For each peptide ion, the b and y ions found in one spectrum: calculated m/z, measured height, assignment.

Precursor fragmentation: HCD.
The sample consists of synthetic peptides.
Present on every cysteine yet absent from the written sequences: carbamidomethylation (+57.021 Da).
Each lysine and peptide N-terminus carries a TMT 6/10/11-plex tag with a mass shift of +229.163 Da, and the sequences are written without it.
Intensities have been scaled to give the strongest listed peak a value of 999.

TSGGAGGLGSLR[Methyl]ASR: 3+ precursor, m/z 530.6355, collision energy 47
175.119: 559 <y1>; 262.151: 160 <y2>; 308.698: 40 <y5^2>; 331.218: 190 <b1>; 333.188: 400 <y3>; 352.214: 30 <y6^2>; 380.725: 30 <y7^2>; 418.250: 90 <b2>
437.267: 50 <y8^2>; 465.778: 50 <y9^2>; 475.271: 190 <b3>; 494.288: 50 <y10^2>; 529.807: 30 <y11^2>; 532.293: 999 <b4>; 558.318: 60 <y12^2>; 586.828: 100 <y13^2>
603.330: 210 <b5>; 629.359: 30 <b12^2>; 630.344: 190 <y14^2>; 660.351: 310 <b6>; 708.394: 80 <b14^2>; 717.373: 919 <b7>; 760.442: 20 <y7>; 830.457: 70 <b8>
887.478: 50 <b9>; 974.510: 50 <b10>; 987.569: 20 <y10>

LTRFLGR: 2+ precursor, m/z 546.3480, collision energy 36
175.119: 999 <y1>; 232.140: 130 <y2>; 343.254: 290 <b1>; 345.224: 80 <y3>; 374.239: 50 <b4^2>; 375.224: 40 <y6^2>; 430.781: 110 <b5^2>; 444.302: 110 <b2>
459.292: 290 <b6^2>; 492.293: 300 <y4>; 600.403: 140 <b3>; 648.394: 60 <y5>; 747.471: 70 <b4>; 749.442: 150 <y6>; 860.556: 110 <b5>

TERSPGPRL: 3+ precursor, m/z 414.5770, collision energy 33
132.102: 110 <y1>; 270.169: 370 <y5^2>; 308.684: 969 <b3^2>; 313.685: 30 <y6^2>; 331.218: 160 <b1>; 352.200: 350 <b4^2>; 385.256: 120 <y3>; 391.735: 290 <y7^2>
429.238: 939 <b6^2>; 442.277: 380 <y4>; 456.257: 60 <y8^2>; 460.260: 440 <b2>; 477.764: 120 <b7^2>; 539.330: 999 <y5>; 626.362: 350 <y6>

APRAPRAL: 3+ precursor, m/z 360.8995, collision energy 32
132.102: 240 <y1>; 203.139: 100 <y2>; 228.650: 140 <y4^2>; 277.684: 490 <b3^2>; 301.207: 999 <b1>; 313.203: 250 <b4^2>; 359.240: 100 <y3>; 390.746: 250 <y7^2>
456.293: 699 <y4>; 527.330: 400 <y5>

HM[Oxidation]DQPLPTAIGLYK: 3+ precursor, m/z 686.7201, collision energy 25
355.226: 50 <y4^2>; 376.276: 250 <y1>; 379.179: 400 <b4^2>; 427.705: 400 <b5^2>; 484.247: 549 <b6^2>; 539.339: 500 <y2>; 546.337: 300 <y8^2>; 583.297: 250 <b8^2>
618.816: 450 <b9^2>; 629.291: 50 <b3>; 652.423: 200 <y3>; 675.358: 200 <b10^2>; 703.869: 400 <b11^2>; 709.445: 999 <y4>; 757.350: 250 <b4>; 760.411: 50 <b12^2>
822.529: 300 <y5>; 893.566: 100 <y6>; 967.487: 649 <b6>; 1091.666: 500 <y8>

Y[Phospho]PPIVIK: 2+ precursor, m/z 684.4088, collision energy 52
376.276: 939 <y1>; 473.200: 999 <b1>; 489.360: 539 <y2>; 570.253: 240 <b2>; 588.428: 390 <y3>; 667.305: 20 <b3>; 701.512: 70 <y4>; 780.389: 50 <b4>
798.565: 80 <y5>; 895.618: 30 <y6>

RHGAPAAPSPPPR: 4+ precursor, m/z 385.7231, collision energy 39
175.119: 270 <y1>; 185.116: 20 <y3^2>; 233.642: 160 <y4^2>; 262.169: 10 <b2^2>; 272.172: 140 <y2>; 290.679: 40 <b3^2>; 326.198: 250 <b4^2>; 369.224: 430 <y3>
374.724: 430 <b5^2>; 386.271: 40 <b1>; 410.243: 999 <b6^2>; 445.762: 589 <b7^2>; 466.277: 410 <y4>; 494.288: 20 <b8^2>; 537.804: 10 <b9^2>; 553.309: 80 <y5>
650.362: 20 <y6>; 651.389: 50 <b4>; 819.479: 20 <b6>; 890.516: 20 <b7>

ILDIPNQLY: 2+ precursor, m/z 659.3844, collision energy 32
182.081: 40 <y1>; 295.165: 40 <y2>; 343.254: 20 <b1>; 456.338: 20 <b2>; 571.365: 410 <b3>; 634.320: 20 <y5>; 684.449: 999 <b4>; 895.545: 150 <b6>
1023.604: 170 <b7>